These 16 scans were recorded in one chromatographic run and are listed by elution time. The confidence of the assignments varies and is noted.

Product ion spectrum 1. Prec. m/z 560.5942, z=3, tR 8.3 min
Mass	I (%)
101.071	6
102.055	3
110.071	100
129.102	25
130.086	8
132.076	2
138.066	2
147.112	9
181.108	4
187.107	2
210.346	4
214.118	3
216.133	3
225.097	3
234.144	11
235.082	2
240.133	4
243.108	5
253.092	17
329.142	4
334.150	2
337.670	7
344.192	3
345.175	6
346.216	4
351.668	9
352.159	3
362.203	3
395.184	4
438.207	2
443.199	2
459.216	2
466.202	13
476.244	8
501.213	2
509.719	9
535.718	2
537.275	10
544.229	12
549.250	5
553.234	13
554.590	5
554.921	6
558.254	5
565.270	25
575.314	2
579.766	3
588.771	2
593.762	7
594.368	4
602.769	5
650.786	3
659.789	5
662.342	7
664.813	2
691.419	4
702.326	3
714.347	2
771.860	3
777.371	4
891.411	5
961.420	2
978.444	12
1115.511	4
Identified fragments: 101.071 = Q immonium, 110.071 = H immonium, 129.102 = y1-18, 130.086 = y1-17, 147.112 = y1, 187.107 = internal-SV, 214.118 = internal-VN, 216.133 = y2-18, 225.097 = a2, 234.144 = y2, 235.082 = b2-18, 243.108 = internal-NQ, 253.092 = b2, 329.142 = internal-DVN, 334.150 = b3-18, 344.192 = y3-18, 345.175 = y3-17, 351.668 = b6^2, 352.159 = b3, 362.203 = y3, 395.184 = b7^2, 438.207 = a4, 443.199 = b8-18^2, 459.216 = y4-17, 466.202 = b4, 476.244 = y4, 509.719 = b9^2, 537.275 = a5, 544.229 = b10-18^2, 549.250 = y10-18^2, 553.234 = b10^2, 554.590 = parent-18^3, 554.921 = parent-17^3, 558.254 = y10^2, 565.270 = b5, 575.314 = y5, 593.762 = b11-18^2, 602.769 = b11^2, 650.786 = b12-18^2, 659.789 = b12^2, 662.342 = y6, 664.813 = y12^2, 702.326 = b6, 714.347 = y13^2, 771.860 = y14^2, 777.371 = y7, 891.411 = y8, 961.420 = y9-17, 978.444 = y9, 1115.511 = y10
Proposed peptide: HDVNVHSNDSVNQSK
Estimated confidence: leaning
Lower-ranked matches: n/a

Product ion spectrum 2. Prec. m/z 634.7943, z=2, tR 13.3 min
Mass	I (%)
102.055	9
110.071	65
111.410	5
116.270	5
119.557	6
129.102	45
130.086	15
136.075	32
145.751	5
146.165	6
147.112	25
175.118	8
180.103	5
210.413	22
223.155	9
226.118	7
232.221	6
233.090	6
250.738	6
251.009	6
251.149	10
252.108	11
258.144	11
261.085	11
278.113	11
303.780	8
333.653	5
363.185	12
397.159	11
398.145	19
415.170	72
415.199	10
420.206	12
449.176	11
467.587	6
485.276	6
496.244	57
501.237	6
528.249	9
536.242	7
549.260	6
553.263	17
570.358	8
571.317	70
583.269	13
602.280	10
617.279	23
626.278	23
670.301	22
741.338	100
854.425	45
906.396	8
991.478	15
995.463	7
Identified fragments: 102.055 = E immonium, 110.071 = H immonium, 129.102 = y1-18, 130.086 = y1-17, 136.075 = Y immonium, 147.112 = y1, 223.155 = internal-HI-28, 251.149 = internal-HI, 252.108 = internal-NH, 258.144 = y2-18, 261.085 = b2-17, 278.113 = b2, 363.185 = y3, 397.159 = b3-18, 398.145 = b3-17, 415.170 = b3, 420.206 = y4, 496.244 = y9^2, 528.249 = b4, 553.263 = y10^2, 583.269 = y5, 626.278 = parent-17^2, 670.301 = y6, 741.338 = y7, 854.425 = y8, 906.396 = b8, 991.478 = y9
Proposed peptide: YNHIASYGSEK
Estimated confidence: confident
Lower-ranked matches: n/a
Monoisotopic mass: 1267.5833 Da; Explained intensity: 71%

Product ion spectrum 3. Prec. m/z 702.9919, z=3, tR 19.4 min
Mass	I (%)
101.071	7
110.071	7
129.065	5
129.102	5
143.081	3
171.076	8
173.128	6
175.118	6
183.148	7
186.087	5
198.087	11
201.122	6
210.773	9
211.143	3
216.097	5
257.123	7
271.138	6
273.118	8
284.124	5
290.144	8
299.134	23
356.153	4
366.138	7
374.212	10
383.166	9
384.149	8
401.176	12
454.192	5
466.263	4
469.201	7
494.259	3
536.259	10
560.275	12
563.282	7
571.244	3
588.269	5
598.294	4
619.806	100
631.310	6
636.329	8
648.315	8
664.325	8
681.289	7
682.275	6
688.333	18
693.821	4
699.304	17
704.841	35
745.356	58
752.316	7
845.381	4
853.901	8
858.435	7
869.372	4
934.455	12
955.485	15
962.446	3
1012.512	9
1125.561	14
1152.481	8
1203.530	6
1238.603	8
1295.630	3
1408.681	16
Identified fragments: 101.071 = Q immonium, 129.065 = internal-AG, 143.081 = internal-P[Oxidation]G-28, 171.076 = internal-P[Oxidation]G, 175.118 = y1, 183.148 = internal-PI-28, 186.087 = internal-GQ, 198.087 = b3-18, 211.143 = internal-PI, 216.097 = b3, 257.123 = internal-AGQ, 273.118 = b4, 284.124 = internal-P[Oxidation]GP[Oxidation], 299.134 = internal-GQP[Oxidation], 356.153 = internal-GQP[Oxidation]G, 374.212 = y4, 383.166 = b5-18, 384.149 = b5-17, 401.176 = b5, 454.192 = internal-P[Oxidation]GP[Oxidation]P[Oxidation]G, 469.201 = internal-P[Oxidation]GQP[Oxidation]G, 494.259 = internal-P[Oxidation]P[Oxidation]GPI, 560.275 = y6, 563.282 = y13^2, 571.244 = b7, 619.806 = y14^2, 631.310 = y7, 648.315 = y15^2, 681.289 = b8-18, 682.275 = b8-17, 688.333 = y8, 699.304 = b8, 704.841 = y16^2, 745.356 = y9, 845.381 = y19-17^2, 853.901 = y19^2, 858.435 = y10, 869.372 = b10, 955.485 = y11, 1012.512 = y12, 1125.561 = y13, 1152.481 = b13, 1238.603 = y14, 1295.630 = y15, 1408.681 = y16
Proposed peptide: GSAGQP[Oxidation]GQP[Oxidation]GP[Oxidation]P[Oxidation]GPIGGAGEAGAR
Estimated confidence: tentative
Lower-ranked matches: n/a

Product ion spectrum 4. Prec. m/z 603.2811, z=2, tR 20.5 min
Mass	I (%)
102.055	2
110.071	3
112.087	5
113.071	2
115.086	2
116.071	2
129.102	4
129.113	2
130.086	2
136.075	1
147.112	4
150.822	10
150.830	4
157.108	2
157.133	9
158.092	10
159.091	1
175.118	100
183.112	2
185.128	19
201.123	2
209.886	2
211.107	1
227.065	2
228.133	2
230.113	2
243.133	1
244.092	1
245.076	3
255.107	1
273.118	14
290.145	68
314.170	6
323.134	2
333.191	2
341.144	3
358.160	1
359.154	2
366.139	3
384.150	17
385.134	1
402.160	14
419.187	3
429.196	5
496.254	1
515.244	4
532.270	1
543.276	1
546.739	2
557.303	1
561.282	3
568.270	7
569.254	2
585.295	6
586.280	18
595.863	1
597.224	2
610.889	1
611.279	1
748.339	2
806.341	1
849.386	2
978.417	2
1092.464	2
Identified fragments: 102.055 = E immonium, 110.071 = H immonium, 129.102 = y1-18, 130.086 = y1-17, 136.075 = Y immonium, 147.112 = y1, 159.091 = W immonium, 211.107 = b2-17, 228.133 = b2, 333.191 = y2, 496.254 = y3, 546.739 = y8^2, 611.279 = y4, 748.339 = y5, 849.386 = y6, 1092.464 = y8
Proposed peptide: INETHDYWK
Estimated confidence: fairly confident
Lower-ranked matches: n/a
Monoisotopic mass: 1204.5513 Da; Explained intensity: 8%

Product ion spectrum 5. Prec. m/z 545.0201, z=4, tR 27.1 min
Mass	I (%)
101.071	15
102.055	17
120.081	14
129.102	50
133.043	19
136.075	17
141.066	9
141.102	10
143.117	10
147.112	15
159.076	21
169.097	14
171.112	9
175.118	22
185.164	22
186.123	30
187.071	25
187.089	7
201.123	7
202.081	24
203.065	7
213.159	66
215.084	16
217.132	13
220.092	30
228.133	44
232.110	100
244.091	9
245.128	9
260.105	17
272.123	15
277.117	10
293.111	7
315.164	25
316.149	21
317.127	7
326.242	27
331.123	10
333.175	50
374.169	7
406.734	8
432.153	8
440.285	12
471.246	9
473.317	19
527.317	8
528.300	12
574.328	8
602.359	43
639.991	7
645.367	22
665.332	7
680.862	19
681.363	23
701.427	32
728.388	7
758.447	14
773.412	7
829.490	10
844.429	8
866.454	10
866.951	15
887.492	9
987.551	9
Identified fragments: 101.071 = Q immonium, 102.055 = E immonium, 120.081 = F immonium, 133.043 = a1, 175.118 = y1, 232.110 = a2, 244.091 = internal-GEG, 260.105 = b2, 315.164 = internal-EGK, 317.127 = b3, 374.169 = internal-PFE, 406.734 = y6-17^2, 473.317 = y3, 527.317 = internal-VEK[Carbamidomethyl]I, 602.359 = y4, 639.991 = y17^3, 680.862 = y11^2, 681.363 = y11^2 13C, 701.427 = y5, 773.412 = y13^2, 829.490 = y6, 866.454 = y15^2, 866.951 = y15^2 13C, 987.551 = y8
Proposed peptide: C[Carbamidomethyl]VGEGEGKPFEGTQVEK[Carbamidomethyl]IR
Estimated confidence: leaning
Lower-ranked matches: n/a

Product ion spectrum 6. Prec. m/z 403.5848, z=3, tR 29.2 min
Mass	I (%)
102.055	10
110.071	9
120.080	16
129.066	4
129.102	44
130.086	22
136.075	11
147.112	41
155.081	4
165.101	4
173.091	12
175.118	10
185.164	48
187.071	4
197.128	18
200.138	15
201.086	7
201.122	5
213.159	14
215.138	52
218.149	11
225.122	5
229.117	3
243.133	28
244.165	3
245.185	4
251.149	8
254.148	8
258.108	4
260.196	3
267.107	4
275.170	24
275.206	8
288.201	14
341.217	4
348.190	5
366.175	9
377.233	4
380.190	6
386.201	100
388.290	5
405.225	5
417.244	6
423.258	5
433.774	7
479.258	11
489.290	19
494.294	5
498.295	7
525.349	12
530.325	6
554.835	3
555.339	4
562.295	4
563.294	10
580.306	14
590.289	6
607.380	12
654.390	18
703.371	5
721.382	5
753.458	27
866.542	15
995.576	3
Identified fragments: 102.055 = E immonium, 110.071 = H immonium, 129.102 = y1-18, 130.086 = y1-17, 147.112 = y1, 185.164 = a2, 213.159 = b2, 275.206 = y2, 366.175 = internal-VEH, 377.233 = y6^2, 380.190 = internal-EHL, 388.290 = y3, 433.774 = y7^2, 479.258 = internal-IVEH, 489.290 = y8-18^2, 498.295 = y8^2, 525.349 = y4, 554.835 = y9^2, 555.339 = y9^2 13C, 654.390 = y5, 753.458 = y6, 866.542 = y7, 995.576 = y8
Proposed peptide: VLEIVEHLKK with an M+1 precursor
Estimated confidence: confident
Lower-ranked matches: n/a
Monoisotopic mass: 1206.7336 Da; Explained intensity: 42%

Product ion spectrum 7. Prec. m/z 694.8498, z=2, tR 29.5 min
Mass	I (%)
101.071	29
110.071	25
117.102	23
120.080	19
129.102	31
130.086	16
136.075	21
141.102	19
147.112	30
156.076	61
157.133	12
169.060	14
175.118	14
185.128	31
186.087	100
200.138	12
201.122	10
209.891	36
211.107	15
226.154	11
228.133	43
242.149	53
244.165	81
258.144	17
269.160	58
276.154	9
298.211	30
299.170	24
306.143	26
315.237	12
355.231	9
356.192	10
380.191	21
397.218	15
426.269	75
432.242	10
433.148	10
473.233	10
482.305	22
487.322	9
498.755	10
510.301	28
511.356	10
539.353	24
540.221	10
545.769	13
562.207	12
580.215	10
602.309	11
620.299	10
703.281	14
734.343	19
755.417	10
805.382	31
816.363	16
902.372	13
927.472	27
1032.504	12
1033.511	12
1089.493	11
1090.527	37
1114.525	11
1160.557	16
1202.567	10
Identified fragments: 101.071 = Q immonium, 110.071 = H immonium, 129.102 = y1-18, 130.086 = y1-17, 136.075 = Y immonium, 147.112 = y1, 169.060 = b2-17, 186.087 = b2, 258.144 = y2-17, 299.170 = b3, 487.322 = y4, 545.769 = y9^2, 602.309 = y10^2, 755.417 = y6, 902.372 = b8, 927.472 = y8, 1090.527 = y9, 1114.525 = b10
Proposed peptide: ANIYGDHMVLQK
Estimated confidence: confident
Lower-ranked matches: n/a
Monoisotopic mass: 1387.6918 Da; Explained intensity: 30%

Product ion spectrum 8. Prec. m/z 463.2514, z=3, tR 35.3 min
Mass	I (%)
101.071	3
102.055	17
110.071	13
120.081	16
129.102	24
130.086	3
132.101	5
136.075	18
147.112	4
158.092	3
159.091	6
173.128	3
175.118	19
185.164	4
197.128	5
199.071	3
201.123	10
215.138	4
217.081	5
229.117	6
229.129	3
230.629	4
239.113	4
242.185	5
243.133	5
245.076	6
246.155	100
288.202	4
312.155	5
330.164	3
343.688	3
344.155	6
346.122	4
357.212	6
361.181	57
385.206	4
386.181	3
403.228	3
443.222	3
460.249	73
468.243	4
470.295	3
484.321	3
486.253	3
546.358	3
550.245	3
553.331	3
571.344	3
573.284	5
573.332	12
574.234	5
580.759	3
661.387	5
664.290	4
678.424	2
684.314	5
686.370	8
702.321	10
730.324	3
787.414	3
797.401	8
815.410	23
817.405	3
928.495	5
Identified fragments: 102.055 = E immonium, 158.092 = y1-17, 175.118 = y1, 197.128 = internal-LT-18, 199.071 = internal-TD-18, 201.123 = internal-DL-28, 215.138 = internal-LT, 217.081 = internal-TD, 229.117 = internal-DL, 229.129 = y2-17, 230.629 = y4^2, 242.185 = b2, 243.133 = internal-EI, 245.076 = internal-DE, 246.155 = y2, 312.155 = internal-DLT-18, 330.164 = internal-DLT, 343.688 = b6^2, 344.155 = y3-17, 346.122 = internal-TDE, 357.212 = b3, 361.181 = y3, 443.222 = y4-17, 460.249 = y4, 470.295 = b4, 553.331 = b5-18, 571.344 = b5, 573.332 = y5, 686.370 = b6, 787.414 = a7, 797.401 = b7-18, 815.410 = b7, 817.405 = y7, 928.495 = b8
Proposed peptide: IKDLTDEIVN[Deamidated]AR
Estimated confidence: confident
Lower-ranked matches: n/a
Monoisotopic mass: 1386.7355 Da; Explained intensity: 71%

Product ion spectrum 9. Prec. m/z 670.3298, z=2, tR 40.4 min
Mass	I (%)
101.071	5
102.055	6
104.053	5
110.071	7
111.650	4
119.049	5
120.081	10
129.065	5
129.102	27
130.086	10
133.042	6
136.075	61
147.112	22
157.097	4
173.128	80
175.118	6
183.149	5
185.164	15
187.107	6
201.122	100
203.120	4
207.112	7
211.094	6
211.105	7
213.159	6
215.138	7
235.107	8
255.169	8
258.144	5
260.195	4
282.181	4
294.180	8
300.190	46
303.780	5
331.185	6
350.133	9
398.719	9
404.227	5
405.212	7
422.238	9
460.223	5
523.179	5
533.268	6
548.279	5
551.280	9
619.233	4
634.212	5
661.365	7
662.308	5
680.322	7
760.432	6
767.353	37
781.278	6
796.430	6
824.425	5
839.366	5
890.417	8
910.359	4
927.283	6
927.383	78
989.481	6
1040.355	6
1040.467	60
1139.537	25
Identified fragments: 101.071 = Q immonium, 102.055 = E immonium, 120.081 = F immonium, 129.102 = y1-18, 130.086 = y1-17, 133.042 = C(cam) immonium, 147.112 = y1, 173.128 = a2, 185.164 = internal-LV-28, 201.122 = b2, 213.159 = internal-LV, 282.181 = b3-18, 294.180 = y2, 300.190 = b3, 404.227 = y3-18, 405.212 = y3-17, 422.238 = y3, 460.223 = internal-VIC[Carbamidomethyl]S, 533.268 = y4-18, 551.280 = y4, 662.308 = y5-18, 680.322 = y5, 767.353 = y6, 910.359 = y7-17, 927.383 = y7, 1040.467 = y8, 1139.537 = y9
Proposed peptide: SLVIC[Carbamidomethyl]SEEQFK
Estimated confidence: confident
Lower-ranked matches: n/a
Monoisotopic mass: 1338.6490 Da; Explained intensity: 69%

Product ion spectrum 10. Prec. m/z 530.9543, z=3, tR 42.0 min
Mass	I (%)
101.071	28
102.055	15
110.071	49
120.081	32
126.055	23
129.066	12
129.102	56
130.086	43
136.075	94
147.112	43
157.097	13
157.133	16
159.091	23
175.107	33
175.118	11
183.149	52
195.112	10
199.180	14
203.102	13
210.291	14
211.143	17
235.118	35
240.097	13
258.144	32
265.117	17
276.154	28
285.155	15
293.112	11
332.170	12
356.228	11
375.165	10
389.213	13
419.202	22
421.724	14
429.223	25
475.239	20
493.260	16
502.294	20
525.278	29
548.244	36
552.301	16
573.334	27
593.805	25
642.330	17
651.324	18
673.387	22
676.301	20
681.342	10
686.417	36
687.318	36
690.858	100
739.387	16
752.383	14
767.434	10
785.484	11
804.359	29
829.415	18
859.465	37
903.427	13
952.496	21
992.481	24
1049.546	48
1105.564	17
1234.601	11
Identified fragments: 101.071 = Q immonium, 102.055 = E immonium, 120.081 = F immonium, 129.102 = y1-18, 130.086 = y1-17, 147.112 = y1, 195.112 = y3^2, 258.144 = y2-17, 389.213 = y3, 419.202 = b3, 502.294 = y4, 548.244 = b4, 573.334 = y5, 676.301 = b5, 686.417 = y6, 785.484 = y7, 804.359 = b6, 903.427 = b7
Proposed peptide: RDFEQQVLALNQK with an M+2 precursor
Estimated confidence: confident
Lower-ranked matches: n/a
Monoisotopic mass: 1587.8369 Da; Explained intensity: 31%

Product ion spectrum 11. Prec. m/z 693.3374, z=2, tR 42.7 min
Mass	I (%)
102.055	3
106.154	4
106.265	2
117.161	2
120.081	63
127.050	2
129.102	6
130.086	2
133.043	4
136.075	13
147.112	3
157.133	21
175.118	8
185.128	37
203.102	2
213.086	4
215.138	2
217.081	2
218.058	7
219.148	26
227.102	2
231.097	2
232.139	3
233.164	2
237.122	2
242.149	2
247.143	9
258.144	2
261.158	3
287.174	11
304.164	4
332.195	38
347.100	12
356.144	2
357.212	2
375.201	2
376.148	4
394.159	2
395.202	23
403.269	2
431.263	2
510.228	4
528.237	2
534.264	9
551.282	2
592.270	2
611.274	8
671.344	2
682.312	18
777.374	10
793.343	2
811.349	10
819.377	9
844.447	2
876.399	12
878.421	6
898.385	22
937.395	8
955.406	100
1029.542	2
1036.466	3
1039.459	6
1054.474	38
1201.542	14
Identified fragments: 102.055 = E immonium, 120.081 = F immonium, 136.075 = Y immonium, 157.133 = a2, 175.118 = y1, 185.128 = b2, 217.081 = internal-SE, 219.148 = internal-FV-28, 232.139 = y2, 233.164 = internal-LF-28, 247.143 = internal-FV, 261.158 = internal-LF, 304.164 = internal-FVG, 332.195 = b3, 395.202 = y3, 403.269 = a4, 431.263 = b4, 510.228 = y4, 592.270 = y11-18^2, 611.274 = y5, 682.312 = y6, 793.343 = y7-18, 811.349 = y7, 898.385 = y8, 937.395 = y9-18, 955.406 = y9, 1036.466 = y10-18, 1054.474 = y10, 1201.542 = y11
Proposed peptide: ALFVGSEATDYGR
Estimated confidence: confident
Lower-ranked matches: n/a
Monoisotopic mass: 1384.6623 Da; Explained intensity: 77%

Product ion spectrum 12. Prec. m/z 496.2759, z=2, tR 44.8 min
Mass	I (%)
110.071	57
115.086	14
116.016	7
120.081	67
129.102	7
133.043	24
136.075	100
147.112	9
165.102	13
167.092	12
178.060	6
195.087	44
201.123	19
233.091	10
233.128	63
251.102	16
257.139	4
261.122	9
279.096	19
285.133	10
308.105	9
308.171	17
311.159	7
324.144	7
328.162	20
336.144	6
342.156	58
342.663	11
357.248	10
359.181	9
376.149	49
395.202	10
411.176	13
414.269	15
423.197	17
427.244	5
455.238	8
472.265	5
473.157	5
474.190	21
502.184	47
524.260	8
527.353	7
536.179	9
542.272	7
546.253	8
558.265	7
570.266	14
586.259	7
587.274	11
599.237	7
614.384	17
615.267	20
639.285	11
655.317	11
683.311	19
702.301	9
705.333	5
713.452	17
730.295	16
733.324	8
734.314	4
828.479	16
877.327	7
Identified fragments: 129.102 = y1-18, 136.075 = Y immonium, 147.112 = y1, 251.102 = a2, 279.096 = b2, 357.248 = y3, 414.269 = y4, 527.353 = y5, 614.384 = y6, 713.452 = y7, 828.479 = y8
Proposed peptide: YDVSLGPLK
Estimated confidence: confident
Lower-ranked matches: n/a
Monoisotopic mass: 990.5386 Da; Explained intensity: 21%

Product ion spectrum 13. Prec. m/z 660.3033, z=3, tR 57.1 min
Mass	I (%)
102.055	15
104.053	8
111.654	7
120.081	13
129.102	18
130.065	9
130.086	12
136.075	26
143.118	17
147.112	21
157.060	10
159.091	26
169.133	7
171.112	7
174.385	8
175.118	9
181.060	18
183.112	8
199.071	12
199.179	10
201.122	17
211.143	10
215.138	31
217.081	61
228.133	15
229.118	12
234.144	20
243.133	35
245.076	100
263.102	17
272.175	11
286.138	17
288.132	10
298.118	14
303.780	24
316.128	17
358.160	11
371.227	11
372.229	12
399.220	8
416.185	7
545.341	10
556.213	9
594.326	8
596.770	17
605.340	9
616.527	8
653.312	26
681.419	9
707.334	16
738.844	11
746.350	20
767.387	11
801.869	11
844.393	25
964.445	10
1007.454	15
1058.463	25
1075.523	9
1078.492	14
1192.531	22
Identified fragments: 102.055 = E immonium, 129.102 = y1-18, 130.086 = y1-17, 136.075 = Y immonium, 147.112 = y1, 159.091 = W immonium, 183.112 = internal-LS-18, 201.122 = internal-LS, 215.138 = internal-EI-28, 217.081 = a2, 228.133 = internal-LN, 234.144 = y2, 243.133 = internal-EI, 245.076 = b2, 288.132 = internal-EW-28, 298.118 = internal-EW-18, 316.128 = internal-EW, 358.160 = b3, 596.770 = y10^2, 653.312 = y11^2, 707.334 = y6, 746.350 = y12^2, 801.869 = y13-18^2, 844.393 = y7, 1007.454 = y8, 1078.492 = y9, 1192.531 = y10
Proposed peptide: DEIEWLNAYHAEC[Carbamidomethyl]LSK with an M+1 precursor
Estimated confidence: confident
Lower-ranked matches: n/a
Monoisotopic mass: 1976.8938 Da; Explained intensity: 62%

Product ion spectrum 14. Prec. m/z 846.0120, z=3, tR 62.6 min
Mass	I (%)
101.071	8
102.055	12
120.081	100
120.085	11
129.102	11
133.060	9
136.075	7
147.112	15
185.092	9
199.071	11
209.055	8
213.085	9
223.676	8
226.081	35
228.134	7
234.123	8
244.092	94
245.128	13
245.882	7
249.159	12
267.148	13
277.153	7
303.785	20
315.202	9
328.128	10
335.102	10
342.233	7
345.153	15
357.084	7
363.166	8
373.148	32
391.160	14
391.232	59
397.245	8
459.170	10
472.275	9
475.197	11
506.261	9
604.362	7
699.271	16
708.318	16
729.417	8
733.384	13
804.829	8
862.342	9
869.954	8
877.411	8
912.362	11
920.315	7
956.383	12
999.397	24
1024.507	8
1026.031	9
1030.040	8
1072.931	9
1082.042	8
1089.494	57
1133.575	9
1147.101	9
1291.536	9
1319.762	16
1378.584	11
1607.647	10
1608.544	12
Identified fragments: 102.055 = a1, 120.081 = F immonium, 129.102 = y1-18, 147.112 = y1, 185.092 = internal-DP-28, 213.085 = internal-DP, 226.081 = b2-18, 244.092 = b2, 245.128 = internal-PF, 277.153 = y2-17, 363.166 = a3, 373.148 = b3-18, 391.160 = b3, 391.232 = y3, 506.261 = y4, 699.271 = internal-PFHSDD, 708.318 = y6, 912.362 = y16^2, 999.397 = y18^2, 1072.931 = y19^2, 1089.494 = y9, 1291.536 = y11, 1378.584 = y12, 1607.647 = y14
Proposed peptide: ENFFSSTDNDSSDPFHSDDPFK with an M+1 precursor
Estimated confidence: confident
Lower-ranked matches: n/a
Monoisotopic mass: 2534.0146 Da; Explained intensity: 61%

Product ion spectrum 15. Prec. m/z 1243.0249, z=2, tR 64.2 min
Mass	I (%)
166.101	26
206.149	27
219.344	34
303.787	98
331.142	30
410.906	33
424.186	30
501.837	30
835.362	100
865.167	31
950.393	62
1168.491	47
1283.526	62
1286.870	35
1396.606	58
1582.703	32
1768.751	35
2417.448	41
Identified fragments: 331.142 = b3, 835.362 = y7, 950.393 = y8, 1168.491 = y10, 1283.526 = y11, 1396.606 = y12, 1582.703 = y14, 1768.751 = y16
Proposed peptide: MAQEQEEGSVLDAFN[Deamidated]SWDQSGR
Estimated confidence: fairly confident
Lower-ranked matches: n/a
Monoisotopic mass: 2484.0499 Da; Explained intensity: 53%

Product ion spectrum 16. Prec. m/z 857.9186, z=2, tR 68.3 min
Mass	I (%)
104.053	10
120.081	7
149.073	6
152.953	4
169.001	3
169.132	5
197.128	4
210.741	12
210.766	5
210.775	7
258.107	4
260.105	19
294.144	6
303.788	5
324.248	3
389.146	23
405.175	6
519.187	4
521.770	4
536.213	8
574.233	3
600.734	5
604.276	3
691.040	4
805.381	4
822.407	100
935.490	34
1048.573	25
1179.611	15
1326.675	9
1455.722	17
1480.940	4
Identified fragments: 104.053 = M immonium, 120.081 = F immonium, 258.107 = internal-QE, 260.105 = b2, 389.146 = b3, 405.175 = internal-QEF, 519.187 = b4-17, 536.213 = b4, 805.381 = y8-17, 822.407 = y8, 935.490 = y9, 1048.573 = y10, 1179.611 = y11, 1326.675 = y12, 1455.722 = y13
Proposed peptide: MQEFMLLPTGASSFR
Estimated confidence: fairly confident
Lower-ranked matches: n/a
Monoisotopic mass: 1713.8218 Da; Explained intensity: 77%

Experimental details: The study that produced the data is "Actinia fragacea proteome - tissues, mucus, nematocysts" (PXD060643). Organism: Actinia fragacea. Proteome survey of the sea anemone Actinia fragacea, comparing the venomous nematocyst extract with four tissues (acrorhagi, tentacles, mesenteric filaments, column) and mucus secretion. Nematocysts were isolated from pooled tentacles of specimen batches, and tissues and mucus were dissected from three specimens, to catalogue toxins, antimicrobial peptides and other bioactive proteins. Cleaved with trypsin. Fragmentation was carried out by HCD, with Q Exactive HF as the instrument.